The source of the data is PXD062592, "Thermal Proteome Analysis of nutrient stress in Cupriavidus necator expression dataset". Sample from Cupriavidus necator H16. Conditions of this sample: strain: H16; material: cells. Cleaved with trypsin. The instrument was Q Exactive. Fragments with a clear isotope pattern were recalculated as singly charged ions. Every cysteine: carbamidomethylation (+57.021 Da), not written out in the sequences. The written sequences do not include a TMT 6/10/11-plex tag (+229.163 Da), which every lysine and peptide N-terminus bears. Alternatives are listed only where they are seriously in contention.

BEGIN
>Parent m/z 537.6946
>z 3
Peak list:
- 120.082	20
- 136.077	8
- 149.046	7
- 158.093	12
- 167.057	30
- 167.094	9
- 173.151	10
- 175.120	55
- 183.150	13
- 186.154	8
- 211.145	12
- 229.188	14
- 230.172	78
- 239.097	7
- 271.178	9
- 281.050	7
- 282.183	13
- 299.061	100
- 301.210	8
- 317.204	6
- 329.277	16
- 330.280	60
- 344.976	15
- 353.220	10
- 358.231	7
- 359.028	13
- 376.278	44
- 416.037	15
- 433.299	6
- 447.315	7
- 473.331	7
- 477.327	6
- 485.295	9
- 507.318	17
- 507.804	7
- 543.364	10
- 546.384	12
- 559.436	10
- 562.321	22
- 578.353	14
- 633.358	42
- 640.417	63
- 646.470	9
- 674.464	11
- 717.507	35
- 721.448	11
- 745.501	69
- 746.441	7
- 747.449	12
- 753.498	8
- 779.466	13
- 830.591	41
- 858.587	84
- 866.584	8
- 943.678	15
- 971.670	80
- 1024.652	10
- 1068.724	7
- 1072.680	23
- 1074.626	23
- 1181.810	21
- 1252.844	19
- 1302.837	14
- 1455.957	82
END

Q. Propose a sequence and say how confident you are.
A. KSALIPLAALR
Conf.: 99%
Competing matches: none

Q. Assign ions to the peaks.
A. 175.120 y1; 543.364 y5; 640.417 y6; 753.498 y7; 866.584 y8; 1024.652 y10; 674.464 b2; 745.501 b3; 858.587 b4; 971.670 b5; 1068.724 b6; 1181.810 b7; 1252.844 b8; 158.093 y1-NH3; 271.178 y2-NH3; 559.436 a1; 646.470 a2; 717.507 a3; 830.591 a4; 943.678 a5; 282.183 internal PLA; 353.220 internal PLAA; 230.172 whole tag

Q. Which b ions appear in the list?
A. b2, b3, b4, b5, b6, b7 and b8.

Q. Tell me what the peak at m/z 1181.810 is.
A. That peak, m/z 1181.810, is b7: the first 7 residues (KSALIPL), charge 1+.

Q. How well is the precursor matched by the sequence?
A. Calculated m/z: 537.6956; error: -1.8 ppm.